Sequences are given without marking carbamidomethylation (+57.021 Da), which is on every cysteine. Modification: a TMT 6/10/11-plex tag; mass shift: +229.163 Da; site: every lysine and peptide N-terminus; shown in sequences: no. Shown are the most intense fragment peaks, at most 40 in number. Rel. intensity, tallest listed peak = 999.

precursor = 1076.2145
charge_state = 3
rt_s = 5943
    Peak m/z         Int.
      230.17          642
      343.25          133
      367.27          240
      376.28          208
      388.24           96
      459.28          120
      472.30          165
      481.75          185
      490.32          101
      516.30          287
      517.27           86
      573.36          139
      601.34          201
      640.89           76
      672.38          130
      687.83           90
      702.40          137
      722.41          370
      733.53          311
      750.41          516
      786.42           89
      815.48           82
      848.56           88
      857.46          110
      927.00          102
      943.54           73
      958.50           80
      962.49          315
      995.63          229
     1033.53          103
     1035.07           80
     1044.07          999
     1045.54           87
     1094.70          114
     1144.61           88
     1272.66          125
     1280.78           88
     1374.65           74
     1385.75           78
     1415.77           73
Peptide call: ASAGPHPDAPEDAGADEEWVFDKK
Certainty: 99%
Elemental formula: C135[13C]12H219N32[15N]3O46 | Precursor error: +0.9 ppm | Explained intensity: 59% | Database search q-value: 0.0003 | Organism: Mus musculus | Residues whose order the peaks leave open: A1-S2, P5-H6, P7-D8, P10-D12, A13-E18
Fragment matches: 230.17 tag ion, 367.27 y2(2+), 376.28 y1, 388.24 b2, 459.28 b3, 481.75 b8(2+), 516.30 b4, 517.27 b9(2+), 640.89 y6(2+), 687.83 b12(2+), 722.41 a6, 733.53 y2, 750.41 b6, 848.56 y3, 927.00 y12(2+), 962.49 b8, 995.63 y4, 1033.53 b9, 1094.70 y5, 1280.78 y6, 1374.65 b12
Further peaks fit a co-eluting peptide: LEEAGGATSVQIEM(ox)NK/2 at m/z 1076.07, with 472.30 b2, 490.32 y2, 601.34 b3, 672.38 b4, 786.42 b6, 857.46 b7, 958.50 b8, 1045.54 b9, 1144.61 b10, 1272.66 b11, 1385.75 b12

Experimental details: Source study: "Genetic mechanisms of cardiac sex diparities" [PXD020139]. In terms of species, the sample is from Mus musculus. For digestion, trypsin was used. Mass spectrometer: Q Exactive HF. Fragmentation method: HCD.